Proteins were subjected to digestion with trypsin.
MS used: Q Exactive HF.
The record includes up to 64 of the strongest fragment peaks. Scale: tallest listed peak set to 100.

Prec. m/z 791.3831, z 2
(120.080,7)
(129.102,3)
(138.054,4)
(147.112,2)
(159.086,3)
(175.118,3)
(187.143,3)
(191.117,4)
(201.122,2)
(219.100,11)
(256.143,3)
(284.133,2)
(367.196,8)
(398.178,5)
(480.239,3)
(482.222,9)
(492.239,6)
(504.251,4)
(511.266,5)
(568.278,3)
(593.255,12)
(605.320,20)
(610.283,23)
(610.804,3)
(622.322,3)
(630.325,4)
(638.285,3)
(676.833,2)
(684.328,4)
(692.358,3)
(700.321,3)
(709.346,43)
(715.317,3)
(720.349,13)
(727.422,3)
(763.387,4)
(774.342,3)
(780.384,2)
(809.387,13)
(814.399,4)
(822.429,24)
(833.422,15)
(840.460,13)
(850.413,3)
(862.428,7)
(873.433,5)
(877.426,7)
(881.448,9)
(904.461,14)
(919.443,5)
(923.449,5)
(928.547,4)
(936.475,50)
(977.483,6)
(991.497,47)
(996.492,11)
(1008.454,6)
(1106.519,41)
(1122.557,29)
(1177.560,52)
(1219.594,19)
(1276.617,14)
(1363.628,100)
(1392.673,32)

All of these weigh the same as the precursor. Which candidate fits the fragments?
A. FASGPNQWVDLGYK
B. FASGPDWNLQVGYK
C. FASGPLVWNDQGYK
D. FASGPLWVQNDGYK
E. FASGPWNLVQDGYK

Answer: E
b and y ions matched in the spectrum: 5 for A, 5 for B, 6 for C, 6 for D and 11 for E.

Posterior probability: 99%
Labelled peaks:
* 936.475 = y(8)
* 709.346 = y(6)
* 1122.557 = y(9)
* 822.429 = y(7)
* 610.283 = y(5)
* 1219.594 = y(10)
* 1276.617 = y(11)
* 593.255 = y(5)-NH3
* 482.222 = y(4)
* 367.196 = y(3)
* 120.080 = F immonium
* 919.443 = y(8)-NH3
* 398.178 = int PWN
* 511.266 = int PWNL
* 873.433 = b(8)
* 191.117 = a(2)
* 129.102 = y(1)-H2O
* 147.112 = y(1)